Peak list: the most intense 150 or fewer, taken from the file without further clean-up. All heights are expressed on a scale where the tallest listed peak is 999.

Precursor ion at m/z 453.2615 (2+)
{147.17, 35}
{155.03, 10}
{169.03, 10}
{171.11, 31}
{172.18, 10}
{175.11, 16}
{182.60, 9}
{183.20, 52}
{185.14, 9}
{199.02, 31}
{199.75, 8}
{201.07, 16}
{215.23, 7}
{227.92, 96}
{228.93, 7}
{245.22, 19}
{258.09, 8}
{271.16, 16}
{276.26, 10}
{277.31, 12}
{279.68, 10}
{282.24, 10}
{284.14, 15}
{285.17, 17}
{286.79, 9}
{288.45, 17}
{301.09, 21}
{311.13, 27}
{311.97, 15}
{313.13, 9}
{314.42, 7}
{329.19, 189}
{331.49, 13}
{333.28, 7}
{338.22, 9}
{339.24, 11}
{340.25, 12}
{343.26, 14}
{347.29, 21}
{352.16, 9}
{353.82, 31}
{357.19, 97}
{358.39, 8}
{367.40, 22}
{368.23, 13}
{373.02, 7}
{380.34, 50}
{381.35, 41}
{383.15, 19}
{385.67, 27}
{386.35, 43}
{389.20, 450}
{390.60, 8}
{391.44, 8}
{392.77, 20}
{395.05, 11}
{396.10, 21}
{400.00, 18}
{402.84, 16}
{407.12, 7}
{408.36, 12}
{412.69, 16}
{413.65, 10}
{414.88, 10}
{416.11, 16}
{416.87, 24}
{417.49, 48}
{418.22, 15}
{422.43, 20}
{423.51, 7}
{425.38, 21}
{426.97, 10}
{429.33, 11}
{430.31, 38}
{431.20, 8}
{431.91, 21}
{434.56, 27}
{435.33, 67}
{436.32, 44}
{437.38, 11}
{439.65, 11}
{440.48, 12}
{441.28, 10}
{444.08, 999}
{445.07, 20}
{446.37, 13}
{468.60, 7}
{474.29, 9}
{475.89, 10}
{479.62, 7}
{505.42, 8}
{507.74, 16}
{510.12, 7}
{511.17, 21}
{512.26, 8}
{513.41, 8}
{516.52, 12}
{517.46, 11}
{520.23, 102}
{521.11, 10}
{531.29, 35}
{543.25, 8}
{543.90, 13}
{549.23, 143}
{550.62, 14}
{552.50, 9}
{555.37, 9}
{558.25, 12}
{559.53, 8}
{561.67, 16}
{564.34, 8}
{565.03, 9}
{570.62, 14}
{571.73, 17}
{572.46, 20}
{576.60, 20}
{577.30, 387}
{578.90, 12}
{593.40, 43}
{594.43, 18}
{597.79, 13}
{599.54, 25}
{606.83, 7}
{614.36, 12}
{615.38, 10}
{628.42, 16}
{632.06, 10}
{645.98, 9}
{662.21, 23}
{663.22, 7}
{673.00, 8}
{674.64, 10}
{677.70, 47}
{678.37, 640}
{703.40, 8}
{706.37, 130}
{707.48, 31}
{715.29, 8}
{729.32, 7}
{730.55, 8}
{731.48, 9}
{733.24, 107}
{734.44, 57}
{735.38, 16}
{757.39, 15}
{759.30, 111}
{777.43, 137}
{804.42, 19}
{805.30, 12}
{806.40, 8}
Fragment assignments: 147.17 y1; 357.19 y3; 520.23 y4; 577.30 y5; 678.37 y6; 777.43 y7; 389.20 y7²⁺; 227.92 b3; 329.19 b4; 549.23 b6; 759.30 b8; 311.13 b4-H2O; 531.29 b6-H2O; 444.08 p-H2O²⁺; 521.11 y4 13C
Suggested sequence: GAVTGYPLK - 99%
Mods: none; Monoisotopic mass: 904.5018 Da; Error: +7.3 ppm; Explained intensity: 59%; Bond coverage: 6 of 8; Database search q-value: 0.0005; Protein: Os07g0623000 protein (P0524E08.108, A0A0P0X8S8); Taxon: Oryza sativa; Observed mass: 904.508 Da; Order not fixed by the main ion series: G1-A2, P7-L8

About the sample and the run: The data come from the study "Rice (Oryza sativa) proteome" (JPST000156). Taxon: Oryza sativa. The proteins had been digested by trypsin. Run on LTQ Orbitrap. The fragment scans are low resolution (about ±0.5 m/z).